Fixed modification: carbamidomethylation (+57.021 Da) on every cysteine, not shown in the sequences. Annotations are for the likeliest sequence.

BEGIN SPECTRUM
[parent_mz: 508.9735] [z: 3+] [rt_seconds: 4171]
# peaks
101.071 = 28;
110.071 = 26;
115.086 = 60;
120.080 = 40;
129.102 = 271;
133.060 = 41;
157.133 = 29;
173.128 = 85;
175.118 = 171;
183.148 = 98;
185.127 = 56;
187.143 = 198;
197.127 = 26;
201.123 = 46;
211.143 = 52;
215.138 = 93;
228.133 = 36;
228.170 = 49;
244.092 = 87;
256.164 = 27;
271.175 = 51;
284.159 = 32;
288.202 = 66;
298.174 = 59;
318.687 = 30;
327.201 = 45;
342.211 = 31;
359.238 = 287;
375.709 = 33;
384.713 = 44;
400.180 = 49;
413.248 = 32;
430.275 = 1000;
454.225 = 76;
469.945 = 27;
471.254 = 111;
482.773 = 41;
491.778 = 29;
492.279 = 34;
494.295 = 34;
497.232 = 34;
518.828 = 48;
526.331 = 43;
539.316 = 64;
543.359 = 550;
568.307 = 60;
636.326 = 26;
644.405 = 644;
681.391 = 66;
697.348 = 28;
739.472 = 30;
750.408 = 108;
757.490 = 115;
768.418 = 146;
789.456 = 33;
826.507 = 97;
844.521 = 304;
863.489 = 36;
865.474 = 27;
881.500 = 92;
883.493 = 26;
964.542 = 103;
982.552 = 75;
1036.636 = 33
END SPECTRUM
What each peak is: y1 +R = 175.118; y2 +L = 288.202; y3 +A = 359.238; y4 +A = 430.275; y5 +L = 543.359; y6 +T = 644.405; y7 +L = 757.490; y8 +S = 844.521; b2 +VK = 228.170; b4 +DQ = 471.254; b5 +P = 568.307; b6 +L = 681.391; b7 +S = 768.418; b7^2 = 384.713; b8 +L = 881.500; b9 +T = 982.552; b9^2 = 491.778; y2-NH3 = 271.175; y3-NH3 = 342.211; y4-NH3 = 413.248; y5-NH3 = 526.331; y7-H2O = 739.472; y8-H2O = 826.507; y10-H2O^2 = 518.828; b2-NH3 = 211.143; b4-NH3 = 454.225; b7-H2O = 750.408; b7-H2O^2 = 375.709; b8-H2O = 863.489; b9-H2O = 964.542; b9-H2O^2 = 482.773; b10-H2O^2 = 539.316; int(LA-CO) = 157.133; int(LS-CO) = 173.128; int(LA) = 185.127; int(LT-CO) = 187.143; int(LT-H2O) = 197.127; int(LS) = 201.123; int(LT) = 215.138; int(DQ) = 244.092; int(LAA) = 256.164; int(PLS) = 298.174; Q immonium = 101.071; b9^2 iso1 = 492.279
Ranking:
#1 VKDQPLSLTLAALR (strong)
#2 KVDQPLSLTLAALR (very weak)
PTMs: none; Elemental formula: C68H121N19O20; Mass error: -3.2 ppm; Backbone bonds with an ion: 11 of 13; Source protein: 3'-5' RNA nuclease TATDN2 (TATDN2, Q93075); Position in protein: 739-752; Precursor neutral mass: 1523.899 Da; Order not fixed by the main ion series: V1-K2, D3-Q4

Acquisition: Species of origin: Homo sapiens. Sample conditions: extract: whole proteome; method: triplex SILAC (light/medium/heavy), basic reversed-phase fractionation, Q Exactive; silac mix: light lenalidomide 1 uM, medium lenalidomide 10 uM, heavy DMSO; fraction: 19. The enzyme used for digestion was trypsin. Fragmented by HCD.